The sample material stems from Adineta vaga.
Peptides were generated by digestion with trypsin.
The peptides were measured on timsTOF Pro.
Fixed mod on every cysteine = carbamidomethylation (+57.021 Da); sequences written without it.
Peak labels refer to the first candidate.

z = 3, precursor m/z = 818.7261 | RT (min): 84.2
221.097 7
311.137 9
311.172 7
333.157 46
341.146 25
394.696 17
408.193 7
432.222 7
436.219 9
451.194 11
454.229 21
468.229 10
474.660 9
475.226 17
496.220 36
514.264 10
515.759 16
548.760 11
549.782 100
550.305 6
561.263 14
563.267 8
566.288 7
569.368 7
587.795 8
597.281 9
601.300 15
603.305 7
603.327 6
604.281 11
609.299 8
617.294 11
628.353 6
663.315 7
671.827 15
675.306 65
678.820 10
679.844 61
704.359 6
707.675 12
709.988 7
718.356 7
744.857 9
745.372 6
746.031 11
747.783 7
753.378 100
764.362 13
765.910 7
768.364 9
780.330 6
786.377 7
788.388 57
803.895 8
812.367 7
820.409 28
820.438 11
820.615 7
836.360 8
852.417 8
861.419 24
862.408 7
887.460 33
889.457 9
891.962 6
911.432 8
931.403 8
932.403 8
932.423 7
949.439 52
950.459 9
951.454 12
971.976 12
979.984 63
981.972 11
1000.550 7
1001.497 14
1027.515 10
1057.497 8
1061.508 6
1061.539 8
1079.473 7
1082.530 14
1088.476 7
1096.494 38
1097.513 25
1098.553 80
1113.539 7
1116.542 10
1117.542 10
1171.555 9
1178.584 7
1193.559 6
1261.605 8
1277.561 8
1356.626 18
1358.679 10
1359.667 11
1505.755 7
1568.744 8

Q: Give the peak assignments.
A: y3 at 432.222, y4 at 561.263, y5 at 675.306, y6 at 788.388, y6^2 at 394.696, y7 at 887.460, y8 at 1001.497, y9 at 1098.553, y9^2 at 549.782, y10 at 1261.605, y11 at 1358.679, y11^2 at 679.844, y12 at 1505.755, y12^2 at 753.378, y16^2 at 979.984, y17^2 at 1061.508, b3 at 333.157, b4 at 496.220, b7 at 836.360, b8 at 949.439, b9 at 1096.494, b10 at 1193.559, b11 at 1356.626, y12-NH3^2 at 744.857, b8-NH3 at 932.423, b9-NH3 at 1079.473, FY internal at 311.137, PNV internal at 311.172, PNE internal at 341.146, FYP internal at 408.193, PNEL internal at 454.229, PNELF internal at 601.300

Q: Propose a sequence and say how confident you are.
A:
1. GQFYPNELFPYPNVLNEEQR - secure, 99%

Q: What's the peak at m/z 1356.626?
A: At m/z 1356.626 the ion is b11, which denotes the first 11 residues (GQFYPNELFPY), charge 1+.

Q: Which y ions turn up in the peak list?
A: y3, y4, y5, y6, y7, y8, y9, y10, y11, y12, y16 and y17.

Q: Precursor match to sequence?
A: The computed m/z is 818.7290; the error is therefore -3.5 ppm.